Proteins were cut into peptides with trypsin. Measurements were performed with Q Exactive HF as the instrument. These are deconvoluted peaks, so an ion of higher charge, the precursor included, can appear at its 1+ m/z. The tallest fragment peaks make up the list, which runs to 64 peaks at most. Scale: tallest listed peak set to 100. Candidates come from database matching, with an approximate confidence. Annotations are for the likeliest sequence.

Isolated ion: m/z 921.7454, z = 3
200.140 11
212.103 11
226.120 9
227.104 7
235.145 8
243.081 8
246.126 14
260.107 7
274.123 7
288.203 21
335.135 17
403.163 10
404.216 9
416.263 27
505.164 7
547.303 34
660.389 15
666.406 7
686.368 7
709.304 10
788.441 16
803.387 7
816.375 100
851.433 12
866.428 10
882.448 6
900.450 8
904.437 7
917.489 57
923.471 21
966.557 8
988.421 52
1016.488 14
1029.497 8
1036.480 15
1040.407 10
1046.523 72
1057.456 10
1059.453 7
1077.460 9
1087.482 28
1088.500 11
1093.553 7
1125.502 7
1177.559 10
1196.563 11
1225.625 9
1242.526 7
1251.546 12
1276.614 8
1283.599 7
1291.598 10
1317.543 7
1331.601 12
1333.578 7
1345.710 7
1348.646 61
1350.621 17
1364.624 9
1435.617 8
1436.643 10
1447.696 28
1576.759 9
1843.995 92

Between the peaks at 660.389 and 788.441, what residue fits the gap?
Difference 128.052, in line with glutamine (Q) (residue mass 128.059).

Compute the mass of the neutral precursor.
The value is 2762.214 Da, the product of (m/z − 1.00728) and 3.

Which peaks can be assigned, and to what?
288.203 -> y2, 335.135 -> b3, 416.263 -> y3, 547.303 -> y4, 660.389 -> y5, 709.304 -> b6, 788.441 -> y6, 900.450 -> y7-NH3, 917.489 -> y7, 1029.497 -> y8-NH3, 1040.407 -> b9-NH3, 1046.523 -> y8, 1057.456 -> b9, 1177.559 -> y9, 1291.598 -> y10, 1331.601 -> y11-NH3, 1348.646 -> y11, 1447.696 -> y12

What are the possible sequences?
YGNM[Oxidation]LNGYQMQVGNMEEQLMQLR (85%)